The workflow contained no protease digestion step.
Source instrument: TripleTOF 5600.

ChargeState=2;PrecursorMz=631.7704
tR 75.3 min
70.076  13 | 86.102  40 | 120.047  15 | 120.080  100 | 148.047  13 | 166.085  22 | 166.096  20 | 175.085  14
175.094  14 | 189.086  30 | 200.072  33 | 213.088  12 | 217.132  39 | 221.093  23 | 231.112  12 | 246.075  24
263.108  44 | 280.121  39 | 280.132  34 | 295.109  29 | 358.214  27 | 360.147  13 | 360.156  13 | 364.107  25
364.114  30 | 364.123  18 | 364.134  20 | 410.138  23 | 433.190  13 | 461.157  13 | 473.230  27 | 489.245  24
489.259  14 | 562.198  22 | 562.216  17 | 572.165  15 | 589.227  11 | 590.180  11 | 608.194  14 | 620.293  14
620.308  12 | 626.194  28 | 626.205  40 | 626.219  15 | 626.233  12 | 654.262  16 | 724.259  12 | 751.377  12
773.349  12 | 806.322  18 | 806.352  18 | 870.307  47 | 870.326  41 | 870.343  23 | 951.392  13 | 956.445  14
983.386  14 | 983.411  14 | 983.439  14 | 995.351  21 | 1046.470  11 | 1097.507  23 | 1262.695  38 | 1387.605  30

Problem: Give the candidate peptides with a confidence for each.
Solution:
- SEM[+15.9949]FDPFLNF	near certain, 99%

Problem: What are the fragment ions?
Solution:
| m/z | ion |
|---|---|
| 166.085 | y1+ |
| 280.132 | y2+ |
| 1046.470 | y8+ |
| 364.114 | b3+ |
| 626.205 | b5+ |
| 870.326 | b7+ |
| 983.411 | b8+ |
| 620.308 | y5-NH3+ |
| 562.216 | b5-CH4SO+ |
| 608.194 | b5-H2O+ |
| 806.322 | b7-CH4SO+ |
| 189.086 | a2+ |
| 358.214 | PFL internal |
| 360.156 | FDP internal |
| 410.138 | M[+15.9949]FD internal |
| 473.230 | DPFL internal |
| 120.080 | immonium F |

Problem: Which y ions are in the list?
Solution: y1, y2 and y8.

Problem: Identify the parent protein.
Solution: APC membrane recruitment protein 1 (AMER1, Q5JTC6), residues 533 to 542.

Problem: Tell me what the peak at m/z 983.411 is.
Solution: For m/z 983.411, the assignment is b8+: the first 8 residues (SEMFDPFL), charge 1+.